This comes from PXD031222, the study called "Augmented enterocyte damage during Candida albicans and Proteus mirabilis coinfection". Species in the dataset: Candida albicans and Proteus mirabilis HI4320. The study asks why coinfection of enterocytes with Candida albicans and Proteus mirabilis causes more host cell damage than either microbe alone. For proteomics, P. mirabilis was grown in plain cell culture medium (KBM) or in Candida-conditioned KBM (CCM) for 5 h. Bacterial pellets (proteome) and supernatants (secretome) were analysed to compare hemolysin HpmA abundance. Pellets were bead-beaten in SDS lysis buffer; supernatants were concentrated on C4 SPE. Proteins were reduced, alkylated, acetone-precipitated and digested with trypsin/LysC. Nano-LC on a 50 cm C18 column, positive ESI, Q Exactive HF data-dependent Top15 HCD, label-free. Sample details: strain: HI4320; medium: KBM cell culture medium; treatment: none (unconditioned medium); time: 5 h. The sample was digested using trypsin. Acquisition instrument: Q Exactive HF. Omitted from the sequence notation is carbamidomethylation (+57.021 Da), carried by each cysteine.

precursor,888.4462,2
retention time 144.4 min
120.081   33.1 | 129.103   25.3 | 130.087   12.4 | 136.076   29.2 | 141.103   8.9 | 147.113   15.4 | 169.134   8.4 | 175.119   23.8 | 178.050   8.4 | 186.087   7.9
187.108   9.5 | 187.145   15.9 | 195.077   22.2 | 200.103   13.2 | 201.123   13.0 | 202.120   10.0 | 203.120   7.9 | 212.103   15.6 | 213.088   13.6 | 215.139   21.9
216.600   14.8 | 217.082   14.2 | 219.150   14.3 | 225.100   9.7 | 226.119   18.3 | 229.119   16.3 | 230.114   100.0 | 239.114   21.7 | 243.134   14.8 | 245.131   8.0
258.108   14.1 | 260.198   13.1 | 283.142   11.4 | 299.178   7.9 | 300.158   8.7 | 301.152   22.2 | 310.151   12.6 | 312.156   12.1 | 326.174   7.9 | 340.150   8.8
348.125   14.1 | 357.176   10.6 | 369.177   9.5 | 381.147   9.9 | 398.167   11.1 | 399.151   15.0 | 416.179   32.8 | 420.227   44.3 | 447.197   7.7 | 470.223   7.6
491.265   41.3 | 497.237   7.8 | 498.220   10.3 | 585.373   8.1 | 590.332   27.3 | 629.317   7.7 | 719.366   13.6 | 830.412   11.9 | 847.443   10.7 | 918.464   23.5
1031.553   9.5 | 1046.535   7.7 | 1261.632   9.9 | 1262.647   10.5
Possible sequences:
* TQADVETLAQEVACLK - 0.99
PTMs: only the fixed ones
Formula: C74H126N20O28S
Monoisotopic mass: 1774.8771 Da
Precursor error: +0.4 ppm
Explained intensity: 60%
Backbone bonds with an ion: 13 of 15
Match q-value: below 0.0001
Precursor neutral mass: 1774.878 Da
Marked peaks: 147.113 [y(1) +K]; 260.198 [y(2) +L]; 420.227 [y(3) +C]; 491.265 [y(4) +A]; 590.332 [y(5) +V]; 719.366 [y(6) +E]; 847.443 [y(7) +Q]; 918.464 [y(8) +A]; 1031.553 [y(9) +L]; 1261.632 [y(11) +ET]; 230.114 [b(2) +TQ]; 301.152 [b(3) +A]; 416.179 [b(4) +D]; 129.103 [y(1)-H2O]; 130.087 [y(1)-NH3]; 830.412 [y(7)-NH3]; 212.103 [b(2)-H2O]; 213.088 [b(2)-NH3]; 283.142 [b(3)-H2O]; 398.167 [b(4)-H2O]; 399.151 [b(4)-NH3]; 497.237 [b(5)-H2O]; 498.220 [b(5)-NH3]; 202.120 [a(2)]; 187.145 [internal-TL-CO]; 200.103 [internal-QA]; 201.123 [internal-VE-CO]; 215.139 [internal-TL]; 229.119 [internal-VE]; 258.108 [internal-QE]; 300.158 [internal-EVA]; 357.176 [internal-QEV]